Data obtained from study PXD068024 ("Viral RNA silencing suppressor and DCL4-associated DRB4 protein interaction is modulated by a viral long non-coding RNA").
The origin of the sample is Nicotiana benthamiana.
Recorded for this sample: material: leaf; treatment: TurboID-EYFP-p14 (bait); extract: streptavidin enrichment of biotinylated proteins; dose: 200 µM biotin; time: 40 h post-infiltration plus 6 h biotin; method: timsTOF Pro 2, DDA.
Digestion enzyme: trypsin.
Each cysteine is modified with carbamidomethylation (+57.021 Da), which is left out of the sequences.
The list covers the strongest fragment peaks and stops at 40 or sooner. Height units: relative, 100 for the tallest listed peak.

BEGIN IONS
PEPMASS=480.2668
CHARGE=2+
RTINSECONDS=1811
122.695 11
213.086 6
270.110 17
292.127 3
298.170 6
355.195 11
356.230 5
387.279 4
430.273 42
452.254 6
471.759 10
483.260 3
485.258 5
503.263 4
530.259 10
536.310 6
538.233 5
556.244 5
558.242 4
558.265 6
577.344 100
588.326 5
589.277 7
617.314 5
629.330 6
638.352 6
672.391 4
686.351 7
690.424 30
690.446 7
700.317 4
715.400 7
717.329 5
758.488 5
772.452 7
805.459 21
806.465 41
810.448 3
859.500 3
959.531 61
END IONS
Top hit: GPDIFGVVR (firm, 99%)
Precursor error: -4.8 ppm
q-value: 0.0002
Measured neutral mass: 958.519 Da
Order taken from the database: G1-P2, G6-V7, V8-R9
Fragment annotation: 213.09 [internal PD], 270.11 [b3], 356.23 [y3-NH3], 430.27 [y4], 471.76 [precursor-NH3(2+)], 530.26 [b5], 577.34 [y5], 629.33 [internal PDIFGV], 686.35 [b7], 690.42 [y6], 805.46 [y7], 959.53 [precursor]